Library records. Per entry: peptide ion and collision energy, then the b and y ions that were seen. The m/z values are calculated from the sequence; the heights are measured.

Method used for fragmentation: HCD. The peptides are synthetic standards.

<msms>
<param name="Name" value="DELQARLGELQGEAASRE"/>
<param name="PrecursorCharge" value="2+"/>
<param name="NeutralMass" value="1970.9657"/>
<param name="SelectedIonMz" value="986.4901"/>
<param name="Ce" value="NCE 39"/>
<mz_array>148.060 245.077 304.162 358.161 391.194 462.231 486.219 533.268 557.257 563.299 627.328 655.839 662.310 708.365 713.358 719.332 743.884 791.397 807.913 826.442 847.390 864.455 883.463 912.964 928.977 960.474 1012.506 1089.517 1125.590 1146.539 1253.648 1259.623 1310.670 1439.713</mz_array>
<intensity_array>0.040 1.000 0.090 0.370 0.100 0.110 0.120 0.410 0.090 0.020 0.020 0.040 0.050 0.050 0.160 0.160 0.070 0.020 0.030 0.040 0.120 0.510 0.060 0.110 0.420 0.280 0.330 0.070 0.120 0.300 0.060 0.210 0.050 0.050</intensity_array>
<assignment>"y1" "b2" "y2" "b3" "y3" "y4" "b4" "y5" "b5" "b10 2+" "b11 2+" "b12 2+" "y6" "y13 2+" "b6" "y7" "y14 2+" "b15 2+" "y15 2+" "b7" "y8" "y16 2+" "b8" "b17 2+" "y17 2+" "y9" "b9" "y10" "b10" "y11" "b11" "y12" "b12" "b13"</assignment>
</msms>

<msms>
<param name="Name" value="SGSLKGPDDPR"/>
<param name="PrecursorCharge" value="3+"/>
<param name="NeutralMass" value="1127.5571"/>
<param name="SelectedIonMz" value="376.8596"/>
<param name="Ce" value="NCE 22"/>
<mz_array>145.061 175.119 232.093 272.172 328.654 387.199 392.701 429.204 449.243 492.759 502.226 521.270 599.278 656.300 784.395</mz_array>
<intensity_array>0.160 0.020 0.040 1.000 0.010 0.010 0.040 0.020 0.040 0.130 0.010 0.110 0.020 0.070 0.010</intensity_array>
<assignment>"b2" "y1" "b3" "y2" "y6 2+" "y3" "y7 2+" "b9 2+" "y8 2+" "y9 2+" "y4" "y10 2+" "y5" "y6" "y7"</assignment>
</msms>

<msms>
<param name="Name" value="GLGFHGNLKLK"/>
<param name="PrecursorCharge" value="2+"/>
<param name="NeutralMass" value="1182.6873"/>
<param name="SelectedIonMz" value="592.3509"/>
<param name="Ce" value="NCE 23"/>
<mz_array>147.113 171.113 228.134 260.197 375.203 388.292 405.253 462.756 478.787 507.298 512.262 519.298 563.840 569.283 615.419 672.440 683.326 796.410 809.499 924.505 956.568 1013.589 1037.589</mz_array>
<intensity_array>0.430 0.070 0.130 0.500 0.090 0.150 0.300 0.100 0.170 1.000 0.410 0.570 0.140 0.080 0.040 0.540 0.040 0.200 0.540 0.460 0.030 0.130 0.300</intensity_array>
<assignment>"y1" "b2" "b3" "y2" "b4" "y3" "y7 2+" "b9 2+" "y8 2+" "y9 2+" "b5" "b10 2+" "y10 2+" "b6" "y5" "y6" "b7" "b8" "y7" "b9" "y8" "y9" "b10"</assignment>
</msms>

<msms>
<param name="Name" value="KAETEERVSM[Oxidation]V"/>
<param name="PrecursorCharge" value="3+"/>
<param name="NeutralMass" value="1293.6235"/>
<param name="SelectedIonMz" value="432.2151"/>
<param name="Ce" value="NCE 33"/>
<mz_array>118.086 200.139 265.122 329.182 422.712 430.230 472.246 515.762 559.272 589.280 736.366 1030.516</mz_array>
<intensity_array>0.235 0.086 0.037 0.062 0.247 0.074 0.247 1.000 0.062 0.259 0.012 0.012</intensity_array>
<assignment>"y1" "b2" "y2" "b3" "b7 2+" "b4" "b8 2+" "b9 2+" "b5" "b10 2+" "y6" "b9"</assignment>
</msms>

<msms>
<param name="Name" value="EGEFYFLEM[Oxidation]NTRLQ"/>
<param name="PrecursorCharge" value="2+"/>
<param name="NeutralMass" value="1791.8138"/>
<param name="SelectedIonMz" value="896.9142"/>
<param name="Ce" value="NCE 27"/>
<mz_array>147.076 187.071 260.160 316.114 416.262 454.219 463.182 510.761 517.309 584.295 626.246 631.352 665.827 739.361 767.338 773.314 778.388 823.880 886.398 907.430 1015.441 1020.514 1162.476 1167.583 1330.646 1377.567 1477.714 1533.668 1646.752</mz_array>
<intensity_array>0.170 0.100 0.270 0.570 0.320 0.020 0.250 0.030 0.180 0.080 0.240 0.300 0.080 0.070 0.080 0.170 0.470 0.030 0.090 0.880 0.050 0.860 0.020 1.000 0.430 0.020 0.110 0.110 0.030</intensity_array>
<assignment>"y1" "b2" "y2" "b3" "y3" "y7 2+" "b4" "y8 2+" "y4" "y9 2+" "b5" "y5" "y10 2+" "y11 2+" "b12 2+" "b6" "y6" "b13 2+" "b7" "y7" "b8" "y8" "b9" "y9" "y10" "b11" "y11" "b12" "b13"</assignment>
</msms>

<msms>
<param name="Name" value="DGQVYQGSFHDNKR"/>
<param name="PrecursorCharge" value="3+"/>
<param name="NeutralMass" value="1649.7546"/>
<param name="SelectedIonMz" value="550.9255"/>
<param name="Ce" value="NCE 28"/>
<mz_array>173.056 175.119 301.114 400.183 417.257 452.225 480.736 532.284 544.765 626.297 669.343 675.831 739.860 816.411 960.465 1088.523</mz_array>
<intensity_array>0.070 0.030 0.260 0.050 0.020 0.020 0.180 0.020 0.160 1.000 0.030 0.630 0.040 0.010 0.060 0.010</intensity_array>
<assignment>"b2" "y1" "b3" "b4" "y3" "y7 2+" "y8 2+" "y4" "y9 2+" "y10 2+" "y5" "y11 2+" "y12 2+" "y6" "y8" "y9"</assignment>
</msms>

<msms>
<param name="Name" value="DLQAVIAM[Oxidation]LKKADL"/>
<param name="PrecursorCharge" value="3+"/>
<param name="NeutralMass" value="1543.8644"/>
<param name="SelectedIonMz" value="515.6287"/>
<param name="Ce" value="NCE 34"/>
<mz_array>132.102 229.118 247.129 357.177 417.741 428.214 446.261 453.260 509.802 559.336 574.356 594.855 649.879 658.884 687.440 834.475 905.512 1018.597 1117.665</mz_array>
<intensity_array>0.160 0.720 0.280 0.320 0.160 0.120 0.320 0.880 1.000 0.520 0.280 1.000 0.280 0.280 0.240 0.200 0.560 0.240 0.080</intensity_array>
<assignment>"y1" "b2" "y2" "b3" "y7 2+" "b4" "y4" "y8 2+" "y9 2+" "y10 2+" "y5" "y11 2+" "b12 2+" "y12 2+" "y6" "y7" "y8" "y9" "y10"</assignment>
</msms>

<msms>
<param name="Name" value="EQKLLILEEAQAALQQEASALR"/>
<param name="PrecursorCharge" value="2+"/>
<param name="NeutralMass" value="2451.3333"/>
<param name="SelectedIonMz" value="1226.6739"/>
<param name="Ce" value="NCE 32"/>
<mz_array>175.119 258.108 288.203 359.240 386.203 446.272 499.287 517.309 612.372 646.352 725.456 774.410 838.540 902.469 967.582 1015.553 1086.590 1096.625 1098.123 1157.627 1167.662 1285.686 1295.721 1356.723 1366.758 1485.766 1614.808 1727.892 1840.976 1954.060</mz_array>
<intensity_array>0.160 0.120 0.060 0.040 0.140 0.110 0.630 0.190 0.480 0.130 0.290 0.180 0.090 0.220 0.060 0.230 0.410 0.090 0.040 0.550 0.060 0.410 0.050 0.560 0.060 0.460 0.680 1.000 0.470 0.260</intensity_array>
<assignment>"y1" "b2" "y2" "y3" "b3" "y4" "b4" "y5" "b5" "y6" "b6" "y7" "b7" "y8" "b8" "y9" "y10" "b9" "y20 2+" "y11" "b10" "y12" "b11" "y13" "b12" "y14" "y15" "y16" "y17" "y18"</assignment>
</msms>

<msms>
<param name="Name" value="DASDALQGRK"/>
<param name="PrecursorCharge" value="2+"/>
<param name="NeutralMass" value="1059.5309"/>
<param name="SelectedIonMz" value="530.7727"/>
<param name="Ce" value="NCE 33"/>
<mz_array>147.113 187.071 274.103 301.193 336.711 360.235 389.130 394.225 437.741 460.167 473.259 488.294 601.378 672.415 787.442 874.474</mz_array>
<intensity_array>0.110 1.000 0.460 0.080 0.420 0.520 0.240 0.250 1.000 0.280 0.560 0.880 0.810 0.840 0.670 0.800</intensity_array>
<assignment>"y1" "b2" "b3" "y5 2+" "y6 2+" "y3" "b4" "y7 2+" "y8 2+" "b5" "y9 2+" "y4" "y5" "y6" "y7" "y8"</assignment>
</msms>

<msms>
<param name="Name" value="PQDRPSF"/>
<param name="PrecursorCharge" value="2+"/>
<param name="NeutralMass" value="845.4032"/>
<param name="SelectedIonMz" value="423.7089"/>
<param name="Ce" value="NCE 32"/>
<mz_array>166.086 226.119 249.127 253.118 297.653 341.169 350.171 497.247 506.272 621.299 681.331 749.358</mz_array>
<intensity_array>0.130 0.070 0.020 0.030 0.020 0.020 0.200 0.040 0.190 0.440 0.020 1.000</intensity_array>
<assignment>"y1" "b2" "b4 2+" "y2" "b5 2+" "b6 2+" "y3" "b4" "y4" "y5" "b6" "y6"</assignment>
</msms>

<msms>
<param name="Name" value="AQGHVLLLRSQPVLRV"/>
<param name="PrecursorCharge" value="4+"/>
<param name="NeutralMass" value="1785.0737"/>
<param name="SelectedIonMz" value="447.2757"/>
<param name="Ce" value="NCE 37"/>
<mz_array>200.103 274.187 292.200 387.271 394.183 477.796 486.340 493.252 510.659 534.338 583.393 590.880 602.352 606.336 647.422 696.956 711.451 765.486 793.996 798.483</mz_array>
<intensity_array>0.050 0.030 0.020 0.190 0.080 0.050 0.060 0.040 0.050 0.190 0.190 0.400 0.020 0.020 1.000 0.420 0.070 0.030 0.020 0.080</intensity_array>
<assignment>"b2" "y2" "y5 2+" "y3" "b4" "y8 2+" "y4" "b5" "y13 3+" "y9 2+" "y5" "y10 2+" "b11 2+" "b6" "y11 2+" "y12 2+" "y6" "y13 2+" "y14 2+" "y7"</assignment>
</msms>

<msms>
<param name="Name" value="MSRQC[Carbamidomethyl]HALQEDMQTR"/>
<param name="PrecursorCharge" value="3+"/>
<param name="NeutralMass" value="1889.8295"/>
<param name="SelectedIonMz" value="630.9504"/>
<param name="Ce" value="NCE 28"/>
<mz_array>175.119 276.167 400.668 404.225 436.187 454.201 492.729 510.743 535.266 546.261 556.758 614.791 621.279 650.293 663.270 678.793 744.313 779.335 800.329 808.342 871.366 880.402 907.394 984.450 1020.478 1091.515</mz_array>
<intensity_array>0.080 0.050 0.580 0.030 1.000 0.060 0.460 0.030 0.230 0.040 0.320 0.040 0.280 0.250 0.100 0.220 0.040 0.400 0.170 0.030 0.090 0.070 0.580 0.070 0.440 0.180</intensity_array>
<assignment>"y1" "y2" "b6 2+" "y3" "b7 2+" "y7 2+" "b8 2+" "y8 2+" "y4" "y9 2+" "b9 2+" "y10 2+" "b10 2+" "y5" "b5" "b11 2+" "b12 2+" "y6" "b6" "b13 2+" "b7" "y14 2+" "y7" "b8" "y8" "y9"</assignment>
</msms>

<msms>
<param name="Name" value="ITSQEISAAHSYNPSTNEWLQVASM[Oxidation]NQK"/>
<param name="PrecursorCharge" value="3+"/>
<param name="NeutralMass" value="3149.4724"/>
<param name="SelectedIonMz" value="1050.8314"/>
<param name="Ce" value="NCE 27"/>
<mz_array>559.272 623.282 694.319 793.387 874.917 921.446 965.943 1034.530 1058.982 1115.524 1125.516 1179.553 1220.609 1229.088 1240.069 1288.617 1296.611 1402.660</mz_array>
<intensity_array>0.182 0.727 1.000 0.727 0.455 0.818 0.455 0.636 0.273 0.091 0.091 0.273 0.455 0.182 0.182 0.273 0.182 0.636</intensity_array>
<assignment>"b5" "y5" "y6" "y7" "y15 2+" "y8" "b18 2+" "y9" "b19 2+" "b20 2+" "y19 2+" "b21 2+" "y10" "b22 2+" "y22 2+" "b12" "y23 2+" "b13"</assignment>
</msms>